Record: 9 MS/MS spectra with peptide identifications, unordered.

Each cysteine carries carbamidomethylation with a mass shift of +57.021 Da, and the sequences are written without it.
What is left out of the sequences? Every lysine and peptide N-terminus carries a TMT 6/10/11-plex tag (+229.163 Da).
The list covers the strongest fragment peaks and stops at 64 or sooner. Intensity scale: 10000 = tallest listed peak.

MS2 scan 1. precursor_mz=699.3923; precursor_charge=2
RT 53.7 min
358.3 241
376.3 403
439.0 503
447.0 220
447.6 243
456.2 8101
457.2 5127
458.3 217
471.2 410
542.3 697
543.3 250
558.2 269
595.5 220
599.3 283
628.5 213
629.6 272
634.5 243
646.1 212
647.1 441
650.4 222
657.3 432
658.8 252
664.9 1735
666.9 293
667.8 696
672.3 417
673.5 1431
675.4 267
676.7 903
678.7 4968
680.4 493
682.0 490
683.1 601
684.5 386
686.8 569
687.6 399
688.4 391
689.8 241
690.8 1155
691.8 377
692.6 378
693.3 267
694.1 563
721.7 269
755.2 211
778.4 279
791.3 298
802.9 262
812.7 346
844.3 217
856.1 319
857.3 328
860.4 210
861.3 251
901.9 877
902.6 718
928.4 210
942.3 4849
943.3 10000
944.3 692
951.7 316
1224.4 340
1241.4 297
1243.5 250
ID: GALAGPMDPALR
Estimated probability: 90%
Lower-ranked matches: -
Calculated monoisotopic mass: 1396.7700 Da | Neutral mass: 1396.770 Da
Peak identities: 456.2 -> y4, 358.3 -> b2, 471.2 -> b3, 542.3 -> b4, 599.3 -> b5, 942.3 -> b8, 543.3 -> b4 isotope

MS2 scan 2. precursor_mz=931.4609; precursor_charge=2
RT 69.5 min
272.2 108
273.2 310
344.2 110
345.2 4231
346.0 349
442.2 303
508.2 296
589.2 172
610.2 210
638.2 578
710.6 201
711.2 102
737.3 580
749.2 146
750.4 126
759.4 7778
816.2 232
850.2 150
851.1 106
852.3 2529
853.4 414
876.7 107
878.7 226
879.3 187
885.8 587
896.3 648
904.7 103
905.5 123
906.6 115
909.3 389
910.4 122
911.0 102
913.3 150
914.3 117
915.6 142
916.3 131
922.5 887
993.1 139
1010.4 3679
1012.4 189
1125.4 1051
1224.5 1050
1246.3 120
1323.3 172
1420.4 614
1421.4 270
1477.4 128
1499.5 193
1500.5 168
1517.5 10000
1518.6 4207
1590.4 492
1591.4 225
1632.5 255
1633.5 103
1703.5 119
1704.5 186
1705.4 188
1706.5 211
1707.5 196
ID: DPPVVDCTCFGLPR
Estimated probability: 99%
Lower-ranked matches: -
Calculated monoisotopic mass: 1860.9065 Da | Neutral mass: 1860.907 Da
Peak identities: 589.2 -> y5, 1010.4 -> y8, 1125.4 -> y9, 1224.5 -> y10, 710.6 -> y12^2, 1517.5 -> y13, 759.4 -> y13^2, 345.2 -> b1, 638.2 -> b4, 737.3 -> b5, 852.3 -> b6, 1012.4 -> b7, 1590.4 -> b12, 610.2 -> a4, 922.5 -> prec-H2O^2, 853.4 -> b6 isotope, 1518.6 -> y13 isotope, 1591.4 -> b12 isotope

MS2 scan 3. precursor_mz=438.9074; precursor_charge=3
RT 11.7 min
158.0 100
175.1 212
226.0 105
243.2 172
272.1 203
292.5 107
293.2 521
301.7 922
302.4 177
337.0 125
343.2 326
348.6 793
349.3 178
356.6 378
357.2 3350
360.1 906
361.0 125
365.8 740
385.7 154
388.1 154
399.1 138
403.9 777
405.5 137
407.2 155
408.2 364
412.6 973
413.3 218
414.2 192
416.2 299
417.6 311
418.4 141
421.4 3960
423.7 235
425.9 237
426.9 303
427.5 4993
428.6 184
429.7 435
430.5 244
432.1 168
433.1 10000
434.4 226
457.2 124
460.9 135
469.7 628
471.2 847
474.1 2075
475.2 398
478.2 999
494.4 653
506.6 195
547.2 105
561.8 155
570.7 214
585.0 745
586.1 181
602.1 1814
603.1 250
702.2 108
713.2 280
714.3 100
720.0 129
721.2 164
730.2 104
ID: LQNQQNGQR
Estimated probability: 99%
Lower-ranked matches: -
Calculated monoisotopic mass: 1313.7003 Da | Neutral mass: 1313.700 Da
Peak identities: 175.1 -> y1, 360.1 -> y3, 474.1 -> y4, 602.1 -> y5, 301.7 -> y5^2, 365.8 -> y6^2, 343.2 -> b1, 471.2 -> b2, 357.2 -> b4^2, 421.4 -> b5^2, 478.2 -> b6^2, 570.7 -> b8^2, 412.6 -> b5-H2O^2 or b5-NH3^2, 433.1 -> prec-H2O^3, 361.0 -> y3 isotope, 475.2 -> y4 isotope, 603.1 -> y5 isotope

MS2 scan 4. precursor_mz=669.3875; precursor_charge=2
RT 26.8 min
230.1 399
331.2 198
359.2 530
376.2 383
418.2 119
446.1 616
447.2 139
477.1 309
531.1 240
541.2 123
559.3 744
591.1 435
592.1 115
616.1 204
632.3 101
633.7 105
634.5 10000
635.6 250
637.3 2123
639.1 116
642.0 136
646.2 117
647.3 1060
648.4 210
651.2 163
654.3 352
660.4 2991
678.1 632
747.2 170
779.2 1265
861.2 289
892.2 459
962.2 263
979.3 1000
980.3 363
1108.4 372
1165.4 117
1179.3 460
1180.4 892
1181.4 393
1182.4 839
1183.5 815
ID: ESITSNTK
Estimated probability: 99%
Lower-ranked matches: -
Calculated monoisotopic mass: 1336.7604 Da | Neutral mass: 1336.760 Da
Peak identities: 376.2 -> y1, 477.1 -> y2, 591.1 -> y3, 678.1 -> y4, 779.2 -> y5, 892.2 -> y6, 979.3 -> y7, 446.1 -> b2, 559.3 -> b3, 747.2 -> b5, 861.2 -> b6, 962.2 -> b7, 531.1 -> a3, 660.4 -> prec-H2O^2, 447.2 -> b2 isotope, 592.1 -> y3 isotope, 980.3 -> y7 isotope

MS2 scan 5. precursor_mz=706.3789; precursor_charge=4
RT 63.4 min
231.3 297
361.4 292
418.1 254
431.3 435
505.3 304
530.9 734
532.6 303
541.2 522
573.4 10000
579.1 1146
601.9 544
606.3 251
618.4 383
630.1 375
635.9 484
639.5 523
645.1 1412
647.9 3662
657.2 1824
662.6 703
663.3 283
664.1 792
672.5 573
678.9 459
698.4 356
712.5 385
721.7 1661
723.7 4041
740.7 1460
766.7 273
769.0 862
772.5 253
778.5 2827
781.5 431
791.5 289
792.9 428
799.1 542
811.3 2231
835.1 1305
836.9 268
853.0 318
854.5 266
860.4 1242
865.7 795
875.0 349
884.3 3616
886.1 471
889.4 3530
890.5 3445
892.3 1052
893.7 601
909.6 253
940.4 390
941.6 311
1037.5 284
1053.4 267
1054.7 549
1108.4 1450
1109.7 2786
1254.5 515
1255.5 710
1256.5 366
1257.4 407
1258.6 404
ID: SLPELDRDKSDSETEGLVFAR
Estimated probability: 90%
Lower-ranked matches: -
Calculated monoisotopic mass: 2821.4863 Da | Neutral mass: 2821.486 Da
Peak identities: 892.3 -> y8, 1108.4 -> y10, 769.0 -> b5, 884.3 -> b6, 1109.7 -> b16^2, 645.1 -> y6-NH3

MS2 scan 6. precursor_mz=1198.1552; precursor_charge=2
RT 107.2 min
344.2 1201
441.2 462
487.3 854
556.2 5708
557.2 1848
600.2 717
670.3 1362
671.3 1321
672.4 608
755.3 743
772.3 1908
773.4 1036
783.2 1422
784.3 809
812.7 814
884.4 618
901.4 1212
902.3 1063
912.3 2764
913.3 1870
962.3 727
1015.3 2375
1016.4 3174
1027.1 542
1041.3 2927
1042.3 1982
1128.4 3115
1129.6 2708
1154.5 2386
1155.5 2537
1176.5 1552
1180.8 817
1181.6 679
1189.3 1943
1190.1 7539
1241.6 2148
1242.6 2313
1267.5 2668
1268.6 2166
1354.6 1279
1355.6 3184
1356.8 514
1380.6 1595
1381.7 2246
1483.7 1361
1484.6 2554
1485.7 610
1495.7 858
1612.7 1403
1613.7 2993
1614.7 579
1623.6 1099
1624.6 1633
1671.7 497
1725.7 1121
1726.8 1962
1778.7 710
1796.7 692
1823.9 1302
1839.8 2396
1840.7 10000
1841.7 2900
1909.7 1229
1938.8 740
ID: NPDNLEELLLNETALGALAR
Estimated probability: 99%
Lower-ranked matches: -
Calculated monoisotopic mass: 2394.2957 Da | Neutral mass: 2394.296 Da
Peak identities: 487.3 -> y5, 600.2 -> y6, 772.3 -> y8, 901.4 -> y9, 1015.3 -> y10, 1128.4 -> y11, 1241.6 -> y12, 1354.6 -> y13, 1483.7 -> y14, 1612.7 -> y15, 1725.7 -> y16, 1839.8 -> y17, 344.2 -> b1, 441.2 -> b2, 556.2 -> b3, 670.3 -> b4, 783.2 -> b5, 912.3 -> b6, 1041.3 -> b7, 1154.5 -> b8, 1267.5 -> b9, 1380.6 -> b10, 1623.6 -> b12, 1778.7 -> b14-NH3, 1189.3 -> prec-H2O^2, 1190.1 -> prec-NH3^2, 557.2 -> b3 isotope, 773.4 -> y8 isotope, 784.3 -> b5 isotope, 913.3 -> b6 isotope, 1042.3 -> b7 isotope, 1268.6 -> b9 isotope

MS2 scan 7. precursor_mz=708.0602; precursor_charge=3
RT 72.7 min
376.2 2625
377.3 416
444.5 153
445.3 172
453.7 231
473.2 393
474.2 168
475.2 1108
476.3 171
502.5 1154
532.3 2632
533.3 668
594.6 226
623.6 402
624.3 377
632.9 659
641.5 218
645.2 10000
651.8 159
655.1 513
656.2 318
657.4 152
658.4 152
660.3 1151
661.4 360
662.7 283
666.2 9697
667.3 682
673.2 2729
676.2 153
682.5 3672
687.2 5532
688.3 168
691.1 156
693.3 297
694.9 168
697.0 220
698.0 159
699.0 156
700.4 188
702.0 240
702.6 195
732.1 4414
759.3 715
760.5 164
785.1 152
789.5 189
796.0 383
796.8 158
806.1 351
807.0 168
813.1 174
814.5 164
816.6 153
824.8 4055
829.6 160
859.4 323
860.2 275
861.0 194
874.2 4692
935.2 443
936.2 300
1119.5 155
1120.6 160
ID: ENYGIEPTMVVQGVK
Estimated probability: 99%
Lower-ranked matches: -
Calculated monoisotopic mass: 2121.1546 Da | Neutral mass: 2121.159 Da
Peak identities: 376.2 -> y1, 475.2 -> y2, 532.3 -> y3, 660.3 -> y4, 759.3 -> y5, 473.2 -> b2, 693.3 -> b4, 806.1 -> b5, 935.2 -> b6, 632.9 -> b9^2, 682.5 -> b10^2, 732.1 -> b11^2, 796.0 -> b12^2, 824.8 -> b13^2, 874.2 -> b14^2, 673.2 -> b10-H2O^2, 377.3 -> y1 isotope, 474.2 -> b2 isotope, 476.3 -> y2 isotope, 533.3 -> y3 isotope, 661.4 -> y4 isotope, 807.0 -> b5 isotope, 936.2 -> b6 isotope

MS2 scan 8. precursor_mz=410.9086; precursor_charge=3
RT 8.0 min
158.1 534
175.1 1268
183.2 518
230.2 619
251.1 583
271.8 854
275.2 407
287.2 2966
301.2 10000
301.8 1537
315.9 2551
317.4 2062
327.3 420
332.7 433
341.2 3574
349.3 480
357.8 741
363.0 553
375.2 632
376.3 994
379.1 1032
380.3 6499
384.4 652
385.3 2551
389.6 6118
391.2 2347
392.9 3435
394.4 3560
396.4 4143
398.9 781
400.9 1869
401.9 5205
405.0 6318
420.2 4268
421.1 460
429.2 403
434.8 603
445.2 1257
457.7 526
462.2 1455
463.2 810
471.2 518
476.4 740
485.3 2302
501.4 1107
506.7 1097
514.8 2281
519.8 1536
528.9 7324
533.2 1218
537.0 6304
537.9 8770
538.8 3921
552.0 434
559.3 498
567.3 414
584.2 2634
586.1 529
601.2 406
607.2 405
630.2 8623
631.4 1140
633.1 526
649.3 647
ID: SQRPLGTSR
Estimated probability: 99%
Lower-ranked matches: -
Calculated monoisotopic mass: 1229.7043 Da | Neutral mass: 1229.704 Da
Peak identities: 175.1 -> y1, 420.2 -> y4, 533.2 -> y5, 630.2 -> y6, 315.9 -> y6^2, 457.7 -> y8^2, 445.2 -> b2, 601.2 -> b3, 301.2 -> b3^2, 434.8 -> b6^2, 485.3 -> b7^2, 528.9 -> b8^2, 519.8 -> b8-H2O^2, 405.0 -> prec-H2O^3, 421.1 -> y4 isotope, 631.4 -> y6 isotope

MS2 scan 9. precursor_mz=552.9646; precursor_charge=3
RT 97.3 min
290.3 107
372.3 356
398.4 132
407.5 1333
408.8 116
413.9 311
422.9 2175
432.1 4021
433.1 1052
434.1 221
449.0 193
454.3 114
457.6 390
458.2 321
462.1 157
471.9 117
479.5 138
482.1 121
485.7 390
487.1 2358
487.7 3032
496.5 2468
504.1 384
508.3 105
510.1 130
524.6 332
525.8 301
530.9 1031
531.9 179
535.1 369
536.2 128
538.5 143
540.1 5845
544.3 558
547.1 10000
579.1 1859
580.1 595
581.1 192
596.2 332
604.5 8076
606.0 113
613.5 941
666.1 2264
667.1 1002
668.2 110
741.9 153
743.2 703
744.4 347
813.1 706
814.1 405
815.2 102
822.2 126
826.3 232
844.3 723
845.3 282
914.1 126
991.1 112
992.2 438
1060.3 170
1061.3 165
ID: LPVGFTFSFPCR
Estimated probability: 99%
Lower-ranked matches: -
Calculated monoisotopic mass: 1655.8697 Da | Neutral mass: 1655.872 Da
Peak identities: 432.1 -> y3, 579.1 -> y4, 666.1 -> y5, 813.1 -> y6, 407.5 -> y6^2, 457.6 -> y7^2, 596.2 -> b4, 743.2 -> b5, 844.3 -> b6, 422.9 -> b6^2, 496.5 -> b7^2, 540.1 -> b8^2, 613.5 -> b9^2, 826.3 -> b6-H2O, 487.1 -> b7-H2O^2, 604.5 -> b9-H2O^2, 530.9 -> b8-H2O^2 or y8^2, 547.1 -> prec-H2O^3, 433.1 -> y3 isotope, 580.1 -> y4 isotope, 667.1 -> y5 isotope, 744.4 -> b5 isotope, 814.1 -> y6 isotope, 845.3 -> b6 isotope

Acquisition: organism=Mus musculus. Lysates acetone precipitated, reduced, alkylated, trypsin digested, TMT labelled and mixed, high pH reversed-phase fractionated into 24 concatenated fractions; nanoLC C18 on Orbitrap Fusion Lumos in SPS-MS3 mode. Cleaved with trypsin. Which fragmentation method? CID. The fragment scans are low resolution (about ±0.5 m/z).